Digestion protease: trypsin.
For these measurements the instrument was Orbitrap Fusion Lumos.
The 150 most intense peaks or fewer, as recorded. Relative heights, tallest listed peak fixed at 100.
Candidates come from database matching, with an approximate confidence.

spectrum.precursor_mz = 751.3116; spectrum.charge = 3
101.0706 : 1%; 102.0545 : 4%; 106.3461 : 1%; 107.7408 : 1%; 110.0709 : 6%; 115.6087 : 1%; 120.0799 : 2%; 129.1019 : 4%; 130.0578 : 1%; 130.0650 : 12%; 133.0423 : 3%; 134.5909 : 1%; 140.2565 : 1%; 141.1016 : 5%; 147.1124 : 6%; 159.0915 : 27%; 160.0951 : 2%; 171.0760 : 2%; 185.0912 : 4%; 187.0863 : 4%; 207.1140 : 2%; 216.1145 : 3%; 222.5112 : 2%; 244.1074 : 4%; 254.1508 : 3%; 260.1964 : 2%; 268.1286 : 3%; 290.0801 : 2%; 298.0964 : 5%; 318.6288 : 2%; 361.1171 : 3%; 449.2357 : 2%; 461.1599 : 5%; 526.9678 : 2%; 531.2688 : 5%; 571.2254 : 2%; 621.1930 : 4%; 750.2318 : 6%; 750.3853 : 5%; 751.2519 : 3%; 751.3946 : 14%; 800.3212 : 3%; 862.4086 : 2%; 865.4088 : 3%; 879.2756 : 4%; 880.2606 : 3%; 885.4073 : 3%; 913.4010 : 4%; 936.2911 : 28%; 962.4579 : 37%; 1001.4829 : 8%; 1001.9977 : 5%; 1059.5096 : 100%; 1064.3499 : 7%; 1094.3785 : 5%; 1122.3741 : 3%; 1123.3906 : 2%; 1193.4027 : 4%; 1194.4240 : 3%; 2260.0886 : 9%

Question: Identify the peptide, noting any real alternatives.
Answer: HC[+57.0215]YC[+57.0215]EEGWAPPDC[+57.0215]TTQLK (99%)

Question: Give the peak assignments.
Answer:
| m/z | ion |
|---|---|
| 101.0706 | imm(Q) |
| 102.0545 | imm(E) |
| 110.0709 | imm(H) |
| 129.1019 | y1-H2O |
| 133.0423 | imm(C(cam)) |
| 147.1124 | y1 |
| 159.0915 | imm(W) |
| 160.0951 | imm(W) isotope |
| 216.1145 | internal GW-CO |
| 244.1074 | internal GW |
| 260.1964 | y2 |
| 290.0801 | internal C[+57.0215]E |
| 298.0964 | b2 |
| 461.1599 | b3 |
| 621.1930 | b4 |
| 865.4088 | y7 |
| 879.2756 | b6 |
| 936.2911 | b7 |
| 962.4579 | y8 |
| 1059.5096 | y9 |
| 1094.3785 | a8 |
| 1122.3741 | b8 |
| 1193.4027 | b9 |

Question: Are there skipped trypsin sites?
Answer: No site was missed.

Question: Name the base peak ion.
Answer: The peak at m/z 1059.5096 is y9: the last 9 residues (PPDCTTQLK), charge 1+.

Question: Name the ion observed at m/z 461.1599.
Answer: What appears at m/z 461.1599 is b3, namely the first 3 residues (HCY), charge 1+.